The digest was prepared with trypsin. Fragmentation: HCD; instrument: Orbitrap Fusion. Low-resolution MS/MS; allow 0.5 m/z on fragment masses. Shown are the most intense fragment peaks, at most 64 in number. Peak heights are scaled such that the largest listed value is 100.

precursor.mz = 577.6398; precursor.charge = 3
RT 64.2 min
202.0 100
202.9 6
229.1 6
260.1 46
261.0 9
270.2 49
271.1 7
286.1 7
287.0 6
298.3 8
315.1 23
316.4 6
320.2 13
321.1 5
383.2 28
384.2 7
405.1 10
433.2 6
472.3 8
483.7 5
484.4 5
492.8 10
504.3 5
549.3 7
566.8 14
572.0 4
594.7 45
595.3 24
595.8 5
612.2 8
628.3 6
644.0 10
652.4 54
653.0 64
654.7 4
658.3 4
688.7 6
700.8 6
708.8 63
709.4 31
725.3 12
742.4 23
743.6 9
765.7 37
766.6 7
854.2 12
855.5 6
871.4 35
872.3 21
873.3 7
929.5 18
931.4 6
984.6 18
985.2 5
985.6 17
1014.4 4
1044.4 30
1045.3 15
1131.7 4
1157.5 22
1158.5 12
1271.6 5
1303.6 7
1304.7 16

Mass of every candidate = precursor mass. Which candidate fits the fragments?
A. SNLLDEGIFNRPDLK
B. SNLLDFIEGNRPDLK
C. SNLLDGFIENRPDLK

C
b and y ions matched to peaks: 11 for A, 11 for B and 16 for C.

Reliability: 99%
Peak assignments: 260.1 y2, 472.3 y4, 628.3 y5, 742.4 y6, 871.4 y7, 984.6 y8, 492.8 y8 2+, 1131.7 y9, 566.8 y9 2+, 594.7 y10 2+, 1303.6 y11, 652.4 y11 2+, 708.8 y12 2+, 765.7 y13 2+, 202.0 b2, 315.1 b3, 725.3 y6-NH3, 483.7 y8-H2O 2+, 743.6 y6 13C, 872.3 y7 13C